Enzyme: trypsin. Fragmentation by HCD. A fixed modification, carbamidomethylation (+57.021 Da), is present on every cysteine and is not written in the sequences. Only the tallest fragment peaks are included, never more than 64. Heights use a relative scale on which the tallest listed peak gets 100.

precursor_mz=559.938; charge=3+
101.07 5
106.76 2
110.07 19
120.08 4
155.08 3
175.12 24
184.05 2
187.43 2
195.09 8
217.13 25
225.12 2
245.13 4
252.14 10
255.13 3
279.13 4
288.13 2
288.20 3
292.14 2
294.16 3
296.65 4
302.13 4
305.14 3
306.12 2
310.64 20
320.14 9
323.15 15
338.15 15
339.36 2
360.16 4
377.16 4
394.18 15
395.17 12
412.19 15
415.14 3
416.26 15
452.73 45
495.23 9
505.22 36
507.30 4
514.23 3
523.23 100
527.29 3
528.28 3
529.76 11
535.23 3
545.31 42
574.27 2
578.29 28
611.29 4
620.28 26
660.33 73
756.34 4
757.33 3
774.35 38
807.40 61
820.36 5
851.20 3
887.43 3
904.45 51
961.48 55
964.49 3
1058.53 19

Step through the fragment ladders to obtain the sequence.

The neutral mass calculated from the precursor m/z 559.938 and charge 3+ is 1676.792 Da.

y series, read from the C-terminus, starting from water plus a proton (19.018):
y1 175.12: +156.10 = R
y2 288.20: +113.08 = L/I
y3 416.26: +128.06 = Q
y4 545.31: +129.05 = E
y5 660.33: +115.02 = D
y6 807.40: +147.07 = F
y7 904.45: +97.05 = P
y8 961.48: +57.03 = G
y9 1058.53: +97.05 = P
Last y -> MH+ (whole peptide): 619.27 = an open gap

b series, reading in from the N-terminus, initial value a proton (1.007):
b ion 338.15: +337.14 = an open gap
b ion 395.17: +57.02 = G
b ion 523.23: +128.06 = Q
b ion 620.28: +97.05 = P
b ion 774.35: +154.07 = a gap that fits G + P (order open)

The steps fix [337.14]GQPPGPFDEQLR, where a mass stands for residues that they leave open. L = Leu or Ile.

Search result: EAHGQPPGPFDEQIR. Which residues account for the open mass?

The gap of 337.14 is EAH, calculated 337.139.
Whole peptide: calculated 1676.791 Da, measured 1676.792.

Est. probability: 99%
Assignments:
- 175.12: y_1 +R
- 288.20: y_2 +I
- 416.26: y_3 +Q
- 545.31: y_4 +E
- 660.33: y_5 +D
- 807.40: y_6 +F
- 904.45: y_7 +P
- 452.73: y_7^2
- 961.48: y_8 +G
- 1058.53: y_9 +P
- 529.76: y_9^2
- 578.29: y_10^2 +P
- 338.15: b_3 +EAH
- 395.17: b_4 +G
- 523.23: b_5 +Q
- 620.28: b_6 +P
- 310.64: b_6^2
- 774.35: b_8 +PG
- 527.29: y_4-H2O
- 528.28: y_4-NH3
- 887.43: y_7-NH3
- 320.14: b_3-H2O
- 377.16: b_4-H2O
- 505.22: b_5-H2O
- 302.13: b_6-NH3^2
- 756.34: b_8-H2O
- 757.33: b_8-NH3
- 495.23: a_5
- 155.08: int(PG)
- 195.09: int(HG)
- 217.13: int(PF-CO)
- 245.13: int(PF)
- 252.14: int(PPG)
- 323.15: int(HGQ)
- 360.16: int(PFD)
- 394.18: int(AHGQ)
- 514.23: int(PGPFD)
- 101.07: immonium Q
- 110.07: immonium H
- 120.08: immonium F